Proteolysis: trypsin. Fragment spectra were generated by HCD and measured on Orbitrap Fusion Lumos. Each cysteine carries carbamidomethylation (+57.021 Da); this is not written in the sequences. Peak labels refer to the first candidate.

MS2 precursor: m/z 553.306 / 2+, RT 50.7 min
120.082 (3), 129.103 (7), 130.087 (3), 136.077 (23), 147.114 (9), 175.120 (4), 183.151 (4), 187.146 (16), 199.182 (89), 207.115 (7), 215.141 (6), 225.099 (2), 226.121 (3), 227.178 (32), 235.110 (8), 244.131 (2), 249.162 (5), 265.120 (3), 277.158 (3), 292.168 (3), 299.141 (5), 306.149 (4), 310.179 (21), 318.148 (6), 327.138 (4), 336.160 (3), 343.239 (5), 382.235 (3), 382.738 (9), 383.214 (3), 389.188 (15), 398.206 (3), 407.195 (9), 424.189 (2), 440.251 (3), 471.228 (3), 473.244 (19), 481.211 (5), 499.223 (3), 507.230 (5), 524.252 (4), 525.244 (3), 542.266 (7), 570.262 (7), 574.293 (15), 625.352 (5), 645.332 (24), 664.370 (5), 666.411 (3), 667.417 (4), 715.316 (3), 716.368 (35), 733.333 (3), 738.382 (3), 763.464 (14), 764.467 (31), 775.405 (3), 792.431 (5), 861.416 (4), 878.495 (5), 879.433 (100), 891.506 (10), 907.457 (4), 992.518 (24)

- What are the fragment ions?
  129.103 (y1-H2O+); 130.087 (y1-NH3+); 136.077 (Imm-Y); 147.114 (y1+); 199.182 (a2+); 207.115 (int(YA-CO)); 226.121 (int(AAT-H2O)); 227.178 (b2+); 235.110 (int(YA)); 244.131 (int(AAT)); 249.162 (int(LY-CO)); 265.120 (int(TY)); 277.158 (int(LY)); 292.168 (y2-H2O+); 299.141 (int(YY-CO)); 306.149 (int(YAA)); 310.179 (y2+); 318.148 (int(ATY-H2O)); 327.138 (int(YY)); 336.160 (int(ATY)); 407.195 (int(YAAT)); 473.244 (y3+); 499.223 (int(ATYY)); 574.293 (y4+); 645.332 (y5+); 716.368 (y6+); 861.416 (y7-H2O+); 879.433 (y7+); 992.518 (y8+)

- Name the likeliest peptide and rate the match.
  {"ILYAATYYK": 0.99}

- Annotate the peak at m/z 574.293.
  Peak m/z 574.293 -> y4+: the last 4 residues (TYYK), charge 1+.

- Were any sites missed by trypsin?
  Missed sites: 0.